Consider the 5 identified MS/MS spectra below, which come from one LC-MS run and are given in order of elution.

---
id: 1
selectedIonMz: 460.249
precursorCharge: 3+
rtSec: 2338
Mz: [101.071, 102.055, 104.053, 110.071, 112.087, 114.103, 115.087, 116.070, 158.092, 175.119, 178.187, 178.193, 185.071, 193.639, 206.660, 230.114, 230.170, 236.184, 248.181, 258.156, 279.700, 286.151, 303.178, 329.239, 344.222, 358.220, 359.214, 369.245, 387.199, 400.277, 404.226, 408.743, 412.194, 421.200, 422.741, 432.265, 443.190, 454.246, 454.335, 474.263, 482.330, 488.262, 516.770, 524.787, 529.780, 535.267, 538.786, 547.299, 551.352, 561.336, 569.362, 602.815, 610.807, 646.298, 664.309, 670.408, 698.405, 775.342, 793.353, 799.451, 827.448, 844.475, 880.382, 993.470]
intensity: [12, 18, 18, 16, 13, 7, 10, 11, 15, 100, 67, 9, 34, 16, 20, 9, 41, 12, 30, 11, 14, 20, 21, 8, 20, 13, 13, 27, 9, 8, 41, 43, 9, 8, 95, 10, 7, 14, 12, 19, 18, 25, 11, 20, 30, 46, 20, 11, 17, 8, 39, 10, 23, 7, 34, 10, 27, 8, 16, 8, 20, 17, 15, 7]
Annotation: y1 175.119, y2 303.178, y3 404.226, y4 535.267, y5 664.309, y6 793.353, y7 880.382, y8 993.470, b1++ 193.639, b4++ 358.220, b5 844.475, b5++ 422.741, b6++ 488.262, b7++ 538.786, b8++ 602.815, y1-NH3 158.092, y2-NH3 286.151, y3-NH3 387.199, y5-H2O 646.298, y6-H2O 775.342, b2-NH3 482.330, b3-NH3 569.362, b4-NH3 698.405, b5-NH3 827.448, b7-H2O++ 529.780, precursor-H2O+++ 454.246, internal TQ 230.114, immonium Q 101.071, immonium E 102.055, immonium M 104.053, immonium R-NH3 112.087, whole tag 230.170
Candidates, best first:
#1 [TMT6plex]-RLSEEMTQR	99%

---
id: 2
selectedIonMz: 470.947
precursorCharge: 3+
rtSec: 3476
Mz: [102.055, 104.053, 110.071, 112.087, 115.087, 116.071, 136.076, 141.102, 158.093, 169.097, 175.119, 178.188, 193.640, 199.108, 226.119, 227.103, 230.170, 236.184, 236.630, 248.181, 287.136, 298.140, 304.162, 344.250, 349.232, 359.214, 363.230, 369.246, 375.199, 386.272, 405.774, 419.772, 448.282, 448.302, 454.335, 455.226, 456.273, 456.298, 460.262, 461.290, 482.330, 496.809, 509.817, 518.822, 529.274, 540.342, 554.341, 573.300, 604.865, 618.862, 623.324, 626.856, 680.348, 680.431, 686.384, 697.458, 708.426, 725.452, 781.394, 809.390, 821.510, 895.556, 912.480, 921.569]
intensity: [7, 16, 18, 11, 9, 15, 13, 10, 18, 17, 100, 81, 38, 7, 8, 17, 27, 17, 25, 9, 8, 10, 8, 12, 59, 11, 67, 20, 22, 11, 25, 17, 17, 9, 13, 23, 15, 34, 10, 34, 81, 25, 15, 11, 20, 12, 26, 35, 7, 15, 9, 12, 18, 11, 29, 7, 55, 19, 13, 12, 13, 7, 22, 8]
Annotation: y1 175.119, y2 304.162, y3 375.199, y4++ 236.630, y5 573.300, y6 686.384, y8 912.480, b1 386.272, b1++ 193.640, b4 725.452, b4++ 363.230, b5++ 419.772, b7++ 518.822, b8++ 554.341, b9++ 618.862, y1-NH3 158.093, y2-NH3 287.136, y4-NH3 455.226, b2-NH3 482.330, b4-NH3 708.426, b5-NH3 821.510, b6-H2O 921.569, b6-H2O++ 461.290, b7-H2O++ 509.817, a4 697.458, internal PA-CO 141.102, internal PA 169.097, internal TP 199.108, internal PE 227.103, internal PAE 298.140, immonium E 102.055, immonium R-NH3 112.087, whole tag 230.170
Candidates, best first:
#1 [TMT6plex]-RLPELTPAER	99%

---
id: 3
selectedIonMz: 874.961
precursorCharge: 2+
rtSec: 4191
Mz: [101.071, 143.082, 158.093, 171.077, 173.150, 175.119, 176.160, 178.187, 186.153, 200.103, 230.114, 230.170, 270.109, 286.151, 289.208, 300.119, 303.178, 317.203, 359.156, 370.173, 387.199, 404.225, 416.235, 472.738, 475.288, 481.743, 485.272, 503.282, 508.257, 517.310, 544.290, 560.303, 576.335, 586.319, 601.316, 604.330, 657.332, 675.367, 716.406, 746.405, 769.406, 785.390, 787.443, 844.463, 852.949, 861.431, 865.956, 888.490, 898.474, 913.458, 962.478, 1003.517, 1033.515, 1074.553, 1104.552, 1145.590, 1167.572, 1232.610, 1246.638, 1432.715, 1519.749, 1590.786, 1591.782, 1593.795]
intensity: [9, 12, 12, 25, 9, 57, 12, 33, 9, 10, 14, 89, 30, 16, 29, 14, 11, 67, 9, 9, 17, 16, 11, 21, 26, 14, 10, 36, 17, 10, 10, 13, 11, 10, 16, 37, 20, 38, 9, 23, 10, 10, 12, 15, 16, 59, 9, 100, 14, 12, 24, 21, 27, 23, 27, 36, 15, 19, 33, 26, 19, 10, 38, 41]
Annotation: y1 175.119, y2 303.178, y3 404.225, y4 517.310, y6 716.406, y7 787.443, y8 888.490, y9 1003.517, y10 1074.553, y11 1145.590, y12 1246.638, y13 1432.715, b1 317.203, b2 503.282, b3 604.330, b4 675.367, b5 746.405, b6 861.431, b7 962.478, b8 1033.515, b9 1104.552, b10 1232.610, y1-NH3 158.093, y2-NH3 286.151, y3-NH3 387.199, b2-H2O 485.272, b3-H2O 586.319, a1 289.208, a2 475.288, a3 576.335, precursor-H2O++ 865.956, internal AA 143.082, internal AQ 200.103, internal TQ 230.114, internal TAAD 359.156, immonium Q 101.071, whole tag 230.170
Candidates, best first:
#1 [TMT6plex]-SWTAADTAAQITQR	99%

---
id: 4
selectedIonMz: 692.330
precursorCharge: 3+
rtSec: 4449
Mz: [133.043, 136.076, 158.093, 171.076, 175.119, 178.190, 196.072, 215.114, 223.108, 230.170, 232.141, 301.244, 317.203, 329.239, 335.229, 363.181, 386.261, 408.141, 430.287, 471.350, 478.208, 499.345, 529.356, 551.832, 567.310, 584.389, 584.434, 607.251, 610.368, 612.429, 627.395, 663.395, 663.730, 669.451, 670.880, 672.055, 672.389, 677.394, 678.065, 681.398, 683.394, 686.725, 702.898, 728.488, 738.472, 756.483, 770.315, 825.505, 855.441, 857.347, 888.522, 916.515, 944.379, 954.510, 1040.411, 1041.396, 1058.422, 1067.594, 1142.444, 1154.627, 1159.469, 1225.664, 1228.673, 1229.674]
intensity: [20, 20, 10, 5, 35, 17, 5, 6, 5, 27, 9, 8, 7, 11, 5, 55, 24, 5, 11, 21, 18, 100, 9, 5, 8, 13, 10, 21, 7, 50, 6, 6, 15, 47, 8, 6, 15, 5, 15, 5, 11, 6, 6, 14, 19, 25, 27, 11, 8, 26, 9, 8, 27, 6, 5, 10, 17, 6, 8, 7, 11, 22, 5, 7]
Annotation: y1 175.119, y2 232.141, y3 363.181, y4 478.208, y5 607.251, y6 770.315, y7 857.347, y8 944.379, y9 1058.422, y10 1159.469, b1 329.239, b2 386.261, b3 499.345, b4 612.429, b5 669.451, b6 756.483, b7 916.515, y1-NH3 158.093, y2-NH3 215.114, y9-H2O 1040.411, y9-NH3 1041.396, y10-NH3 1142.444, b6-H2O 738.472, a1 301.244, a3 471.350, a4 584.434, a6 728.488, a7 888.522, internal YED 408.141, immonium C(cam) 133.043, immonium Y 136.076, whole tag 230.170
Candidates, best first:
#1 [TMT6plex]-VGLIGSC[Carbamidomethyl]TNSSYEDMGR	99%

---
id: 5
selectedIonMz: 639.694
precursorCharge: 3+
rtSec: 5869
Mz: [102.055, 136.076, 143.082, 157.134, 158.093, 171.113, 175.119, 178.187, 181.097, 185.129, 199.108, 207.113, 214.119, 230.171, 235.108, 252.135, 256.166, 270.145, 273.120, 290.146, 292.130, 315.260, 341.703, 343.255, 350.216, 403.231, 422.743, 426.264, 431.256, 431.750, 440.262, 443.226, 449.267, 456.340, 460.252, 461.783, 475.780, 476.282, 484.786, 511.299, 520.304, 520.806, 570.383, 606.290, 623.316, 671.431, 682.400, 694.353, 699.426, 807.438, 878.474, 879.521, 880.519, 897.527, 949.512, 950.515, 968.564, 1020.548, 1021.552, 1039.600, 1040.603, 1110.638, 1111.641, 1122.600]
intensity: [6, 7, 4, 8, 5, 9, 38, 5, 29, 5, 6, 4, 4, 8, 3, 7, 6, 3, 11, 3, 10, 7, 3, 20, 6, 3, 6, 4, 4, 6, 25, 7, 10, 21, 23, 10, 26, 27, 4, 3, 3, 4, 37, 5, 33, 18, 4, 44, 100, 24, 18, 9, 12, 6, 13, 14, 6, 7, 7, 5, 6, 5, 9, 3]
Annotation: y1 175.119, y2 290.146, y3 403.231, y4 460.252, y5 623.316, y6 694.353, y7 807.438, y8 878.474, y9 949.512, y10 1020.548, b1 343.255, b2 456.340, b3 570.383, b4 699.426, b6 897.527, b7 968.564, b8 1039.600, b9 1110.638, y1-NH3 158.093, y2-NH3 273.120, y4-NH3 443.226, y5-NH3 606.290, b4-NH3 682.400, b6-H2O 879.521, a1 315.260, a4 671.431, internal AA 143.082, internal AI-CO 157.134, internal GL 171.113, internal PT-H2O 181.097, internal AI 185.129, internal PT 199.108, internal AY-CO 207.113, internal AAA 214.119, internal AY 235.108, internal PTA-H2O 252.135, internal AAI 256.166, internal PTA 270.145, internal AYG 292.130, immonium E 102.055, immonium Y 136.076, whole tag 230.171, y9 M+1 950.515, y10 M+1 1021.552, b8 M+1 1040.603
Candidates, best first:
#1 [TMT6plex]-IINEPTAAAIAYGLDR	99%

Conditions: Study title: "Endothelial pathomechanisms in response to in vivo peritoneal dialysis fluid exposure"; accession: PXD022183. Organism of origin: Homo sapiens. Micro-dissected arteriolar rings lysed in urea/thiourea/CHAPS buffer, FASP tryptic digestion, TMT 10-plex labelling, pooled, high-pH reverse-phase offline fractionation, low-pH nano-LC-MS/MS with data-dependent top-15 HCD on Orbitrap. Enzyme used for proteolysis: trypsin. Tandem mass spectra were obtained on Q Exactive by means of HCD fragmentation.